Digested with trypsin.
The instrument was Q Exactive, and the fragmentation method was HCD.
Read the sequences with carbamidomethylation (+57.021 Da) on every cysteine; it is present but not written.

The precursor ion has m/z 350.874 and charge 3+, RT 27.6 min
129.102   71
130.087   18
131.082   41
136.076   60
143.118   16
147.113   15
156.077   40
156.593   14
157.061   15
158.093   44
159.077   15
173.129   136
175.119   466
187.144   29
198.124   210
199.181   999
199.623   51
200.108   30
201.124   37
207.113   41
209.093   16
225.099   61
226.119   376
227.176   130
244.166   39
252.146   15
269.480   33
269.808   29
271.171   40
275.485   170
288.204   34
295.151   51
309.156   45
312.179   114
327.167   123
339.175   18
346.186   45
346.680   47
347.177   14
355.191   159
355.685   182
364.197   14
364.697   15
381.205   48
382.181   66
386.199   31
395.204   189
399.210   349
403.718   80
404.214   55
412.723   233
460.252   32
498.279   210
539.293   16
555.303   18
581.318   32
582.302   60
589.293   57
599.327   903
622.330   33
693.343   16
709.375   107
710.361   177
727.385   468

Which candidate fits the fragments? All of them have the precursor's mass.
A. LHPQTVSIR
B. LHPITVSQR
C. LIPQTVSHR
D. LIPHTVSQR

Best fit: C

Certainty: confident, 99%
Fragment ions: 175.119 is y1+; 312.179 is y2+; 156.593 is y2++; 399.210 is y3+; 200.108 is y3++; 498.279 is y4+; 599.327 is y5+; 727.385 is y6+; 364.197 is y6++; 412.723 is y7++; 275.485 is y7+++; 227.176 is b2+; 158.093 is y1-NH3+; 295.151 is y2-NH3+; 382.181 is y3-NH3+; 581.318 is y5-H2O+; 582.302 is y5-NH3+; 709.375 is y6-H2O+; 710.361 is y6-NH3+; 355.191 is y6-H2O++; 355.685 is y6-NH3++; 403.718 is y7-H2O++; 404.214 is y7-NH3++; 199.181 is a2+; 173.129 is internal TV-CO; 198.124 is internal PQ-CO; 201.124 is internal TV; 225.099 is internal SH; 226.119 is internal PQ; 309.156 is internal PQT-H2O; 327.167 is internal PQT